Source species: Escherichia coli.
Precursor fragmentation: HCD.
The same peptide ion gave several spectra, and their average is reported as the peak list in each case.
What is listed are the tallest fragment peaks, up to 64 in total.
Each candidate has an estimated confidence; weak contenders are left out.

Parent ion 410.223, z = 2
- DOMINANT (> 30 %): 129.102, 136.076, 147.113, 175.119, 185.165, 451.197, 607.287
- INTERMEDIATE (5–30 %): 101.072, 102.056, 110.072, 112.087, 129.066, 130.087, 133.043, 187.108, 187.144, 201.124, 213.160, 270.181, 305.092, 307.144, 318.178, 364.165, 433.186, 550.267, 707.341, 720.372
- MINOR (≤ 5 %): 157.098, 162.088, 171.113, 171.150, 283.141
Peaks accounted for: 147.113 [y1+ +K]; 307.144 [y2+ +C[Carbamidomethyl]]; 364.165 [y3+ +G]; 451.197 [y4+ +S]; 550.267 [y5+ +V]; 607.287 [y6+ +G]; 720.372 [y7+ +I]; 213.160 [b2+ +VI]; 270.181 [b3+ +G]; 129.102 [y1-H2O+]; 130.087 [y1-NH3+]; 433.186 [y4-H2O+]; 185.165 [a2+]; 157.098 [internal GV]; 171.113 [internal IG]; 187.108 [internal VS]; 305.092 [internal SGC[Carbamidomethyl]]; 133.043 [immonium C(cam)]
Shortlist: {"VIGVSGC[Carbamidomethyl]K": "99%"}
Monoisotopic mass: 818.4320 Da; Cleavages seen: 7 of 7